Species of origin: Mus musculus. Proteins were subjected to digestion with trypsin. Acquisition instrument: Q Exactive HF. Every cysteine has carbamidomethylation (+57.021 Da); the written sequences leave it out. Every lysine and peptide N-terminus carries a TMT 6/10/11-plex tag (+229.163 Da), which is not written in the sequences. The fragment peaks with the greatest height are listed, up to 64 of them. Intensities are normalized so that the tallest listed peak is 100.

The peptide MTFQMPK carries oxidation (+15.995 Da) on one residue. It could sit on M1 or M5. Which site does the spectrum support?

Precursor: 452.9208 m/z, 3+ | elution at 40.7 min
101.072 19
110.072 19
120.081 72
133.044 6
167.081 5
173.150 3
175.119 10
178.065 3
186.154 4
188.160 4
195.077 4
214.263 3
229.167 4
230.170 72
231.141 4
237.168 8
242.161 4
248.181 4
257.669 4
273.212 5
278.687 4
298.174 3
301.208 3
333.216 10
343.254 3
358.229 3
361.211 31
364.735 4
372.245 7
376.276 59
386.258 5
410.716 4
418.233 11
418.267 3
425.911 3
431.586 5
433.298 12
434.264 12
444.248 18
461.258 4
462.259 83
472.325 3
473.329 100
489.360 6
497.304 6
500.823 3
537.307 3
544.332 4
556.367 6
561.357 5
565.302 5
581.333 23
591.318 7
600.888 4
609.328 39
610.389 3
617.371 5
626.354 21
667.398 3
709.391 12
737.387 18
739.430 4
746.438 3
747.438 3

The peptide is MTFQM[Oxidation]PK, with the modification on M5. b1+ at 361.211, b2+ at 462.259 and b3+ at 609.328 can be explained by M5 but not by M1.

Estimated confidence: firm
Matched peaks: 376.276 -> y1+; 473.329 -> y2+; 237.168 -> y2++; 361.211 -> b1+; 462.259 -> b2+; 609.328 -> b3+; 737.387 -> b4+; 556.367 -> y3-CH4SO+; 444.248 -> b2-H2O+; 591.318 -> b3-H2O+; 333.216 -> a1+; 434.264 -> a2+; 581.333 -> a3+; 709.391 -> a4+; 431.586 -> precursor-CH4SO+++; 101.072 -> Q immonium; 120.081 -> F immonium; 230.170 -> tag ion